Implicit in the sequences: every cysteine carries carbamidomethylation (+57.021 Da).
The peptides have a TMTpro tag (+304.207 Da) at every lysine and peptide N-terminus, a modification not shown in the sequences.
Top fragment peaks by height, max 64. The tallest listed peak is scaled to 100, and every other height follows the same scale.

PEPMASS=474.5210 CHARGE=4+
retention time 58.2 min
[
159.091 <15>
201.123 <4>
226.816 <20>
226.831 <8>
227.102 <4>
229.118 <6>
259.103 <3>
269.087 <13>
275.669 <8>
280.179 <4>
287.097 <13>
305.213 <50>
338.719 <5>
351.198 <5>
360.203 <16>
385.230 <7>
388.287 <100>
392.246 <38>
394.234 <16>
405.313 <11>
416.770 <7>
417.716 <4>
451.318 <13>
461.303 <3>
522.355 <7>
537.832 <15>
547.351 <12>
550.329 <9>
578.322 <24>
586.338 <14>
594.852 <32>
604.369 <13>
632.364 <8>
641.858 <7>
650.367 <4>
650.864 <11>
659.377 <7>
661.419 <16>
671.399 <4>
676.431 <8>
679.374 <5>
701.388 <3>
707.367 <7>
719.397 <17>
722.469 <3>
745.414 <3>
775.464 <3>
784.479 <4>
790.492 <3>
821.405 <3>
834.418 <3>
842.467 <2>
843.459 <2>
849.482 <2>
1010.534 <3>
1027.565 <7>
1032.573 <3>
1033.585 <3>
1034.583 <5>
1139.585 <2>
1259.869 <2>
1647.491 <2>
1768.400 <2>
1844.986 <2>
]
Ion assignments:
* 451.318 = y1
* 676.431 = y3
* 338.719 = y3^2
* 416.770 = y4^2
* 537.832 = y6^2
* 594.852 = y7^2
* 659.377 = y8^2
* 392.246 = b1
* 578.322 = b2
* 707.367 = b3
* 821.405 = b4
* 586.338 = y7-17^2
* 650.367 = y8-18^2
* 650.864 = y8-17^2
* 550.329 = a2
* 679.374 = a3
* 159.091 = Imm-W
* 305.213 = whole tag
Putative peptide: SWENELRPQK (prob. 99%)
Modifications: only the fixed ones
Bonds covered: 7 of 9
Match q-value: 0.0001
Protein match: Holliday junction branch migration complex subunit RuvB (ruvB, P61529)
Location: 15-24
Taxon: Bdellovibrio bacteriovorus
Precursor neutral mass: 1894.055 Da
Residues the ladder does not order: E5-L6, P8-Q9

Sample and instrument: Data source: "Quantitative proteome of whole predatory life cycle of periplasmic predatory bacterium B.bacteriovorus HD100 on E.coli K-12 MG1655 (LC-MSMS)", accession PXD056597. Sample source (organism): Bdellovibrio bacteriovorus HD100. Digestion was done with trypsin. The peptides were measured on Orbitrap Fusion Lumos.